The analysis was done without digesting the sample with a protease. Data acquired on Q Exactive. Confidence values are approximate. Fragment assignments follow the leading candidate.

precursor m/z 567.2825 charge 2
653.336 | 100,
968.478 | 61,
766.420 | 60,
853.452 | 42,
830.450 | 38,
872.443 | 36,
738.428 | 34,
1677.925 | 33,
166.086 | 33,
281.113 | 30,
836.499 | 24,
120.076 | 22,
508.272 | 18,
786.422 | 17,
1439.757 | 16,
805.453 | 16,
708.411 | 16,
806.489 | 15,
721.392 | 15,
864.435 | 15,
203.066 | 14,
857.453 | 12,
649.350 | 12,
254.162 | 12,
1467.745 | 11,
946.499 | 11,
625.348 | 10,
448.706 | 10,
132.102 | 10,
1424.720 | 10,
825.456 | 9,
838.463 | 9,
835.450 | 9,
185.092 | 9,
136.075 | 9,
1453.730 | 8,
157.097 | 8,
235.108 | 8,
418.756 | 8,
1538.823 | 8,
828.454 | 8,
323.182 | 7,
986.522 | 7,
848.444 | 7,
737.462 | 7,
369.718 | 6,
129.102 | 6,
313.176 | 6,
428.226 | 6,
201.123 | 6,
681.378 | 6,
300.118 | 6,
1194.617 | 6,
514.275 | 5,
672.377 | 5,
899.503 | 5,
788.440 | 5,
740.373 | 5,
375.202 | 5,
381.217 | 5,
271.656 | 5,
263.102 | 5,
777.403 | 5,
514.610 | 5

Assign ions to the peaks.
166.086 → y(1)
281.113 → y(2)
185.092 → b(2)
428.226 → b(4)
653.336 → b(6)
766.420 → b(7)
853.452 → b(8)
968.478 → b(9)
263.102 → y(2)-H2O
323.182 → b(3)-H2O
375.202 → b(7)-NH3++
157.097 → a(2)
738.428 → a(7)
825.456 → a(8)

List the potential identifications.
SPRSPQLSDF
Match confidence: 99%

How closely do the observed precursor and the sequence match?
That is an error of -0.7 ppm, since the calculated m/z is 567.2829.

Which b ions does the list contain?
b2, b4, b6, b7, b8 and b9.

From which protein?
Spindle and kinetochore-associated protein 3 (SKA3, Q8IX90), residues 152 to 161.

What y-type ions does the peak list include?
y1 and y2.